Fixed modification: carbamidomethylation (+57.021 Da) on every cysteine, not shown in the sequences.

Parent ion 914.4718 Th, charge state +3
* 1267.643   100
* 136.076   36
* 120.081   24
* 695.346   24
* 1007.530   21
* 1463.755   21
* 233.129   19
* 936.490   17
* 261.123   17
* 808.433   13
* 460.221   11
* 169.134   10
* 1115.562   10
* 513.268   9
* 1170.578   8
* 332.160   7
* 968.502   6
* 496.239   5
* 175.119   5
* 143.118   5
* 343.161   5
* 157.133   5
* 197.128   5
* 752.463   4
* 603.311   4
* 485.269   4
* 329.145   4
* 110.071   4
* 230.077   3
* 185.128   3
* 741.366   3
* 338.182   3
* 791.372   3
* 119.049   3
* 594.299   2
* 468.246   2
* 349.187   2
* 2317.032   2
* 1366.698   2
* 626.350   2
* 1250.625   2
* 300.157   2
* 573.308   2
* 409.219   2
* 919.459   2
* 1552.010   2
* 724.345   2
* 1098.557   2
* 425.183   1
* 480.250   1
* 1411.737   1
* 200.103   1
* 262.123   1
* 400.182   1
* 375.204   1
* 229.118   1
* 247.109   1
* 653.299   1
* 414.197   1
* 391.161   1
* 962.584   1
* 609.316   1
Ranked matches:
1) ALDNVIDLNFYPVPYAQITNAAYR - 99%
PTMs: none
Explained intensity: 91%
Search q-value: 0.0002
From protein: Ribonucleoside-diphosphate reductase (nrdA, S6A803)
Measured neutral mass: 2740.394 Da
Peak identities:
| m/z | ion |
|---|---|
| 175.119 | y1 |
| 338.182 | y2 |
| 409.219 | y3 |
| 480.250 | y4 |
| 594.299 | y5 |
| 695.346 | y6 |
| 808.433 | y7 |
| 936.490 | y8 |
| 1007.530 | y9 |
| 1170.578 | y10 |
| 1267.643 | y11 |
| 1366.698 | y12 |
| 1463.755 | y13 |
| 185.128 | b2 |
| 300.157 | b3 |
| 414.197 | b4 |
| 513.268 | b5 |
| 626.350 | b6 |
| 741.366 | b7 |
| 968.502 | b9 |
| 1115.562 | b10 |
| 919.459 | y8-NH3 |
| 1250.625 | y11-NH3 |
| 496.239 | b5-NH3 |
| 609.316 | b6-NH3 |
| 724.345 | b7-NH3 |
| 1098.557 | b10-NH3 |
| 157.133 | a2 |
| 485.269 | a5 |
| 169.134 | PV-CO internal |
| 197.128 | PV internal |
| 200.103 | AQ internal |
| 229.118 | LD internal |
| 230.077 | DN internal |
| 233.129 | YP-CO internal |
| 261.123 | YP internal |
| 329.145 | DNV internal |
| 332.160 | PYA internal |
| 343.161 | LDN internal |
| 375.204 | LNF internal |
| 425.183 | NFY internal |
| 460.221 | PYAQ internal |
| 120.081 | imm F |
| 136.076 | imm Y |

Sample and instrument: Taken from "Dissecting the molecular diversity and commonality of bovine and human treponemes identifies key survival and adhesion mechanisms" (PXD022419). Sample details: organism: Treponema pedis; material: cell pellet. The protease here was trypsin. The experiment used Q Exactive as its mass spectrometer.